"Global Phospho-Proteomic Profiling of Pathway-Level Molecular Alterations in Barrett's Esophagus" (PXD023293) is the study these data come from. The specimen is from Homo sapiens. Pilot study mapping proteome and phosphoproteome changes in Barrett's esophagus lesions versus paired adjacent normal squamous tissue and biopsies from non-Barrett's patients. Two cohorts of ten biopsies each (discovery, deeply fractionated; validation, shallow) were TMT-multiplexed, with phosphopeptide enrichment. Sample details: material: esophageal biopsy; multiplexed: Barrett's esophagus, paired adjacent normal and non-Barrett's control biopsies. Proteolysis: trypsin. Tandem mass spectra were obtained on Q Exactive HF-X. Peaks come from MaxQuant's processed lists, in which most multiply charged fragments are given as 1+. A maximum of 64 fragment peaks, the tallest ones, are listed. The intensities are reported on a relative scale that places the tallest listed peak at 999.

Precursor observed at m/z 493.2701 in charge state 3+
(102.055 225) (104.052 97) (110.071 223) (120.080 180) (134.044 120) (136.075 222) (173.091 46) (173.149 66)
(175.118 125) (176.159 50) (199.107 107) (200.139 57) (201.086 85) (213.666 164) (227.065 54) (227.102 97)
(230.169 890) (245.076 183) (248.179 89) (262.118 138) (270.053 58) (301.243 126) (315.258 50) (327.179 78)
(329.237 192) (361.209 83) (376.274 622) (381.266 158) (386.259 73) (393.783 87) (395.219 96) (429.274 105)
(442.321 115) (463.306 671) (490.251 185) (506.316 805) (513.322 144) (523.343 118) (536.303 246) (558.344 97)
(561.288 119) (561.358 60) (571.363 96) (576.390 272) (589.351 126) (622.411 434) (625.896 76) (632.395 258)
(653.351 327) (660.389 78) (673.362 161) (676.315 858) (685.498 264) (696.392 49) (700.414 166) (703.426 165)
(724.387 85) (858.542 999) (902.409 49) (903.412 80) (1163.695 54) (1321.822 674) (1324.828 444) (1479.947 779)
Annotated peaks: [(376.274, "y1"), (463.306, "y2"), (576.390, "y3"), (361.209, "b1"), (490.251, "b2"), (561.288, "b3"), (676.315, "b4"), (902.409, "b6"), (102.055, "immonium E"), (104.052, "immonium M"), (230.169, "cleaved tag")]
Suggested sequence: (+229.16)-MEADPELSK(+229.16)
Conf.: high, 99%
Calculated mass: 1476.7900 Da
Precursor mass error: -1.0 ppm
Intensity explained: 29%
Order not fixed by the main ion series: P5-E6